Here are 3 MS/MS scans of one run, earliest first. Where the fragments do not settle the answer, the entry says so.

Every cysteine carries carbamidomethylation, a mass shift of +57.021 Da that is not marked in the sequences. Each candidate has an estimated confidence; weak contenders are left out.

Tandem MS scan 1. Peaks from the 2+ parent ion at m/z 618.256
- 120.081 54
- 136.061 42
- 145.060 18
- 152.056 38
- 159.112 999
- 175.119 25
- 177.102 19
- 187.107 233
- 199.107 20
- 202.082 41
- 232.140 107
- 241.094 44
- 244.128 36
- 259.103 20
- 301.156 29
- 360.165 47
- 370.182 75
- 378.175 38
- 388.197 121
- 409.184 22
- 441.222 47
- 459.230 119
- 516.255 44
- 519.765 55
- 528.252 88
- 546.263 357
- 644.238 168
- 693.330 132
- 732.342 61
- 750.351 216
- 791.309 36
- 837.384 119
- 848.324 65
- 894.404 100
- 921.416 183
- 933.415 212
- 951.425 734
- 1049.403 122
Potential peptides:
1) GSGYGGLTGGSS(ph)R (45%)
2) GSGYGGLTGGS(ph)SR (45%)
Protein: CLIP-associating protein 1 (CLASP1, Q7Z460)
Peak labels for the leading candidate:
b2+ 145.060
y1+ 175.119
b3+ 202.082
y4-H3PO4+ 388.197
y6-H3PO4+ 546.263
y6+ 644.238
b8+ 693.330
b9-H2O+ 732.342
b9+ 750.351
b11+ 894.404

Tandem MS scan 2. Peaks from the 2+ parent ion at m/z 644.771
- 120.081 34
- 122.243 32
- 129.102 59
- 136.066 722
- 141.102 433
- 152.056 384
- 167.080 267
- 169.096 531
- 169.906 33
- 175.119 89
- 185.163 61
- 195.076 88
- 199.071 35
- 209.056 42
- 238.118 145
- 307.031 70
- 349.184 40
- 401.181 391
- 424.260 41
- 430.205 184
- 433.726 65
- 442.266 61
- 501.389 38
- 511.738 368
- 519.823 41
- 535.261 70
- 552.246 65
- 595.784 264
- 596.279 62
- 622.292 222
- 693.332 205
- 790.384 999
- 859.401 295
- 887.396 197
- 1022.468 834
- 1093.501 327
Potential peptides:
1) PAYS(ph)PASWSSR (99%)
Formula: C54H78N15O20P
Protein: Plakophilin-3 (PKP3, Q9Y446)
Peak labels:
a2+ 141.102
b2+ 169.096
y1+ 175.119
y3+ 349.184
b4-H3PO4+ 401.181
y8-H3PO4++ 430.205
y9-H3PO4++ 511.738
y4+ 535.261
prec-H3PO4++ 595.784
y5+ 622.292
y6+ 693.332
y7+ 790.384
y8-H3PO4+ 859.401
y9-H3PO4+ 1022.468
y10-H3PO4+ 1093.501

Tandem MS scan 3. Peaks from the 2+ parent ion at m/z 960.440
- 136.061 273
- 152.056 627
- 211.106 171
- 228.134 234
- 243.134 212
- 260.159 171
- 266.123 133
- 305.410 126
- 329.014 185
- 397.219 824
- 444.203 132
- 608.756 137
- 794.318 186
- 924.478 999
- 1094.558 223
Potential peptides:
1) VQDTS(ph)NTGLGEDIIHQL (45%)
2) VQDTSNT(ph)GLGEDIIHQL (30%)
3) VQDT(ph)SNTGLGEDIIHQL (10%)
Protein: WD repeat-containing protein 75 (WDR75, Q8IWA0)
Peak labels for the leading candidate:
b2-NH3+ 211.106
b2+ 228.134
y2-NH3+ 243.134
y2+ 260.159
int. HQ 266.123
y3+ 397.219
b4+ 444.203
y8+ 924.478

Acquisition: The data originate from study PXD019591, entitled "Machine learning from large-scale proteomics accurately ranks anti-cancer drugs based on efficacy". Sample from Homo sapiens. The protease here was trypsin. The spectra were recorded on Q Exactive Plus.